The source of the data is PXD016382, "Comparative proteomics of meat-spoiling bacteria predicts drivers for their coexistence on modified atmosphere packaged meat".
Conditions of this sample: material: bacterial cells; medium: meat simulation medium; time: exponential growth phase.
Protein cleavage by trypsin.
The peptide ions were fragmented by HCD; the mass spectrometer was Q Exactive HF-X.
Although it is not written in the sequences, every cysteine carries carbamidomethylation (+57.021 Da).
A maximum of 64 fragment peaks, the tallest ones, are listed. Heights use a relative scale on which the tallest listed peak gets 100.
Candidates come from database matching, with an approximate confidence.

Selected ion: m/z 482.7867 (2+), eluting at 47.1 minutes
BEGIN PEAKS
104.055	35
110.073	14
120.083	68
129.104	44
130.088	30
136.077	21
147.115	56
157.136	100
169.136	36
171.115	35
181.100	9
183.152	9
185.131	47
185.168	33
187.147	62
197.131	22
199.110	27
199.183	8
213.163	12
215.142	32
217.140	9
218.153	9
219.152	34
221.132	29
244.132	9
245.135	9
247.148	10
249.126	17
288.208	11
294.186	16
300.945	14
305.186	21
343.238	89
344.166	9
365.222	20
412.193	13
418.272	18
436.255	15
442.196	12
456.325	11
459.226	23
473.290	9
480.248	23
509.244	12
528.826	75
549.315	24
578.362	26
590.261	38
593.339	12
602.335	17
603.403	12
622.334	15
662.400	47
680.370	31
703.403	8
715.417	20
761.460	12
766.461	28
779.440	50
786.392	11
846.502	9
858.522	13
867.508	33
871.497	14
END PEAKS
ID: PTYFIPVK
Est. probability: 98%
Alternatives: none in contention
Mods: none; Formula: C49H73N9O11; Precursor mass error: +16.5 ppm; Share of listed intensity explained: 31%; Cleavages seen: 5 of 7; From protein: Ribonuclease J (rnj, A0A4R9CHE4); Position in protein: 380-387; Precursor neutral mass: 963.559 Da; Order taken from the database: Y3-F4, P6-V7
What each peak is: [(120.083, "imm F"), (129.104, "y1-H2O+"), (130.088, "y1-NH3+"), (136.077, "imm Y"), (147.115, "y1+"), (171.115, "a2+"), (181.100, "b2-H2O+"), (199.110, "b2+"), (343.238, "y3+"), (344.166, "b3-H2O+"), (412.193, "internal TYF"), (456.325, "y4+"), (509.244, "b4+"), (622.334, "b5+"), (766.461, "y6+"), (867.508, "y7+")]